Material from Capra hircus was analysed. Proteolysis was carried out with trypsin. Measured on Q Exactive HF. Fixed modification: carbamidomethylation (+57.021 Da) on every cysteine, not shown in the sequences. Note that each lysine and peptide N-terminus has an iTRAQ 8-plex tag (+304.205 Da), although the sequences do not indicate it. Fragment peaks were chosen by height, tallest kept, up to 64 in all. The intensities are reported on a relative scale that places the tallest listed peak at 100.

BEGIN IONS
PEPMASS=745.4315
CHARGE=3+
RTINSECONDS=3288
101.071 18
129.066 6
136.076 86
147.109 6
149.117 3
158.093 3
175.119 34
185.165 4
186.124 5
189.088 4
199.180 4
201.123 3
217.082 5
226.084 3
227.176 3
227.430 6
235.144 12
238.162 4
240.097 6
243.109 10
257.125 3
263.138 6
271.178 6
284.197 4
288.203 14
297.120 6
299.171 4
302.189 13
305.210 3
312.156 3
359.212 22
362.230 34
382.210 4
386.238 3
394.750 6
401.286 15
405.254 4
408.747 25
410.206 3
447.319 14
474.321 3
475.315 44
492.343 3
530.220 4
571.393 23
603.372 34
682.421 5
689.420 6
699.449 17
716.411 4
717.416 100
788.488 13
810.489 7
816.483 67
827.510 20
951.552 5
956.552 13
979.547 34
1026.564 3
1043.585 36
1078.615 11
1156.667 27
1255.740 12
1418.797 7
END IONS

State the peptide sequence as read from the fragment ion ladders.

The precursor m/z of 745.4315 at charge 3+ translates to a neutral mass of 2233.273 Da.

Stepping through the y ions from the C-terminus, beginning from water plus a proton (19.018):
y1 175.119: +156.101 = R
y2 288.203: +113.084 = L/I
y3 401.286: +113.083 = L/I
y5 571.393: +170.107 = a gap, perhaps A + V, or G + L/I
y6 699.449: +128.056 = Q
y7 827.510: +128.061 = Q
y8 956.552: +129.042 = E
y9 1043.585: +87.033 = S
y10 1156.667: +113.082 = L/I
y11 1255.740: +99.073 = V
y12 1418.797: +163.057 = Y
MH+ - last y ion: 815.48 = a gap (residues unknown)

b series, N-terminal residue first, counted from a proton (1.007):
b1 362.230: +361.223 = G with the terminal +304.21
b2 475.315: +113.085 = L/I
b3 603.372: +128.057 = Q
b4 717.416: +114.044 = N
b5 816.483: +99.067 = V
b6 979.547: +163.064 = Y
b7 1078.615: +99.068 = V

That gives GLQNVYVLSEQQ(170.107 Da)LLR; these steps do not settle the rest. I and L are not distinguished.

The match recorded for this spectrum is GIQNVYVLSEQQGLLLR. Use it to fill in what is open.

170.107: GL, 170.106 by calculation
Calculated mass 2233.274 Da; observed 2233.273 Da.

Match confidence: 0.99
Annotated peaks: y1 at 175.119, y2 at 288.203, y3 at 401.286, y5 at 571.393, y6 at 699.449, y7 at 827.510, y8 at 956.552, y9 at 1043.585, y10 at 1156.667, y11 at 1255.740, y12 at 1418.797, b1 at 362.230, b2 at 475.315, b3 at 603.372, b4 at 717.416, b5 at 816.483, b6 at 979.547, b7 at 1078.615, y1-NH3 at 158.093, y2-NH3 at 271.178, y6-NH3 at 682.421, y7-NH3 at 810.489, y9-NH3 at 1026.564, a2 at 447.319, a4 at 689.420, a5 at 788.488, a6 at 951.552, internal SE-CO at 189.088, internal LL-CO at 199.180, internal LS at 201.123, internal SE at 217.082, internal LL at 227.176, internal VY-CO at 235.144, internal QN at 243.109, internal QQ at 257.125, internal VY at 263.138, internal GLL at 284.197, internal QGL at 299.171, imm Q at 101.071, imm Y at 136.076, cleaved tag at 305.210